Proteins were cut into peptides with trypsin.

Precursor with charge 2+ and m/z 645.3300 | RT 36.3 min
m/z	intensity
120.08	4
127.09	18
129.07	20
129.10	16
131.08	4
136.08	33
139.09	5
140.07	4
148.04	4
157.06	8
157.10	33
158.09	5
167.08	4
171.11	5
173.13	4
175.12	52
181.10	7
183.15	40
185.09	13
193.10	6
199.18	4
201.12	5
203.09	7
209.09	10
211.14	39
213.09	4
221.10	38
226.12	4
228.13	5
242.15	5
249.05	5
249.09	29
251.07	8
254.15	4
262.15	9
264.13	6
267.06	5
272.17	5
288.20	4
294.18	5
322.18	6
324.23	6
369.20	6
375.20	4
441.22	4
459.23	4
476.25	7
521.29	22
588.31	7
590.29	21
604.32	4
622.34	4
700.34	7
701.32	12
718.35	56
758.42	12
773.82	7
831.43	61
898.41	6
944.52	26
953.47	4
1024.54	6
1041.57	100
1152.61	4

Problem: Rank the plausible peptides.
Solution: M[Oxidation]TPLIQNTAER
Posterior probability: 99%
Runners-up: none found

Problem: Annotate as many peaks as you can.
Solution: 158.09 (y(1)-NH3+), 175.12 (y(1)+), 183.15 (internal PL-CO), 185.09 (b(2)-CH4SO+), 211.14 (internal PL), 221.10 (a(2)+), 242.15 (internal IQ), 249.09 (b(2)+), 324.23 (internal PLI), 375.20 (y(3)+), 441.22 (b(4)-H2O+), 459.23 (b(4)+), 476.25 (y(4)+), 521.29 (y(9)++), 590.29 (y(5)+), 700.34 (y(6)-H2O+), 701.32 (y(6)-NH3+), 718.35 (y(6)+), 831.43 (y(7)+), 944.52 (y(8)+), 1024.54 (y(9)-NH3+), 1041.57 (y(9)+)

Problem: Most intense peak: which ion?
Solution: Ion y(9)+ is the peak at m/z 1041.57: the last 9 residues (PLIQNTAER), charge 1+.

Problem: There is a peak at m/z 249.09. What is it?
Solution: The peak at m/z 249.09 belongs to b(2)+, i.e. the first 2 residues (MT), charge 1+.

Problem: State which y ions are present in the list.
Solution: y1, y3, y4, y5, y6, y7, y8 and y9.

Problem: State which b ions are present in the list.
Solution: b2 and b4.